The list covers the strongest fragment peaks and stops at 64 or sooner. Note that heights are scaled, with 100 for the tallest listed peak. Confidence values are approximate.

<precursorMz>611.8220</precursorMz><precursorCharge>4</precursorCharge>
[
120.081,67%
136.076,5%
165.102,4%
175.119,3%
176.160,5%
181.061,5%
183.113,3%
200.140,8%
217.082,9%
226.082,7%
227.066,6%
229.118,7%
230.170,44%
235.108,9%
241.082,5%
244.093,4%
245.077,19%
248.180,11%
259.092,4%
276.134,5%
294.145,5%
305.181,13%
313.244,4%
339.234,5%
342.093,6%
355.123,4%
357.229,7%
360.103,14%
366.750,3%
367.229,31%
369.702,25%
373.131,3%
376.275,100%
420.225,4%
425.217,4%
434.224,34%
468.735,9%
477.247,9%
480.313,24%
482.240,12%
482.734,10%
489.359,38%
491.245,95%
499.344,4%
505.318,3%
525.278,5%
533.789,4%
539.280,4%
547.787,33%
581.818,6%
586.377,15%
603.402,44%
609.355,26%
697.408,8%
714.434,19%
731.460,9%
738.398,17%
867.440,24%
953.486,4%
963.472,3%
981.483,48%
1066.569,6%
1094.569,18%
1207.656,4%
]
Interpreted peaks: 120.08: F immonium | 217.08: DE-CO internal | 226.08: EN-H2O internal | 227.07: DE-H2O internal | 229.12: ID internal | 230.17: tag ion | 241.08: EE-H2O internal | 244.09: EN internal | 245.08: DE internal | 259.09: EE internal | 276.13: FQ internal | 305.18: b(3)++ | 339.23: a(1) | 342.09: DED-H2O internal | 360.10: DED internal | 367.23: b(1) | 369.70: b(4)++ | 376.28: y(1) | 425.22: b(5)-H2O++ | 434.22: b(5)++ | 480.31: b(2) | 482.24: b(6)-H2O++ | 482.73: b(6)-NH3++ | 489.36: y(2) | 491.25: b(6)++ | 547.79: b(7)++ | 586.38: y(3)-NH3 | 603.40: y(3) | 609.36: b(3) | 714.43: y(4)-NH3 | 731.46: y(4) | 738.40: b(4) | 867.44: b(5) | 953.49: a(6) | 963.47: b(6)-H2O | 981.48: b(6) | 1066.57: a(7) | 1094.57: b(7) | 1207.66: b(8)
Call: [TMT6plex]-HIEEENLIDEDFQNLK[TMT6plex] (prob. 99%)
PTMs: a TMT 6/10/11-plex tag on the N-terminus and a TMT 6/10/11-plex tag on K16; Intensity explained: 86%; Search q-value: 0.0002; Protein's organism: Homo sapiens; Stretches of unproven order: D9-F12

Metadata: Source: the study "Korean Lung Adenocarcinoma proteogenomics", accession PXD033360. Species of origin: Homo sapiens. Sample details: material: lung tissue; clinical group: never-smoker lung adenocarcinoma without EGFR or ALK alteration; extract: tryptic peptides, high-pH reversed-phase fraction, global proteome; fraction: 13. Enzyme: trypsin. Measured on Q Exactive (HCD).